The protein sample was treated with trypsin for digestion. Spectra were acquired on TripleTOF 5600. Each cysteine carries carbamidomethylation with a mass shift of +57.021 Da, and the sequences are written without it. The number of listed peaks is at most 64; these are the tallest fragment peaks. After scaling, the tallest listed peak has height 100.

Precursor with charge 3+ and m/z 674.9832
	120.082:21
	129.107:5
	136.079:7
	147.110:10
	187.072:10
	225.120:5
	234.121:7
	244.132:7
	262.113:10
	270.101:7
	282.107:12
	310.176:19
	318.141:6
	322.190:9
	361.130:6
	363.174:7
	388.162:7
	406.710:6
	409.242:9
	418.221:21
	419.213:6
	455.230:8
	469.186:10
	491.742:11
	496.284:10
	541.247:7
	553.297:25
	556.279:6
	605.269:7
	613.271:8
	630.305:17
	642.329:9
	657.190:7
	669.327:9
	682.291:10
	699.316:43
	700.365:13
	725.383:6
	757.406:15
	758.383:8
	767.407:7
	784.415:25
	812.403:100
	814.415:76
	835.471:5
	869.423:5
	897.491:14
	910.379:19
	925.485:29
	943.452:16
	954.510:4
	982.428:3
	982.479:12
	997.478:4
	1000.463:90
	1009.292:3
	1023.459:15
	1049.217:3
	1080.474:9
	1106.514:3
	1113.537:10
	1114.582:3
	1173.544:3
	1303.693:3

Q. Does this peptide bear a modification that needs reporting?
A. Affirmative: phosphorylation on S6.

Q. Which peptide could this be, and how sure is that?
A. NFRPDS(ph)LLGEGGFGSVYK
Chance of being right: 0.99
Alternative assignments: none

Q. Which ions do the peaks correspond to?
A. 120.082 = imm F | 187.072 = internal-GE | 234.121 = a2 | 310.176 = y2 | 406.710 = b7-H3PO4(2+) | 409.242 = y3 | 418.221 = b3 | 491.742 = y10-H2O(2+) | 496.284 = y4 | 553.297 = y5 | 556.279 = b10-H3PO4(2+) | 605.269 = b10(2+) | 613.271 = b5-NH3 | 630.305 = b5 | 642.329 = p-H3PO4(3+) | 699.316 = b6-H3PO4 | 700.365 = y6 | 812.403 = b7-H3PO4 | 814.415 = y8 | 910.379 = b7 | 925.485 = b8-H3PO4 | 943.452 = y9 | 982.479 = y10-H2O | 1000.463 = y10 | 1023.459 = b8 | 1080.474 = b9 | 1113.537 = y11

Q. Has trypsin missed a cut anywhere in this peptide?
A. None.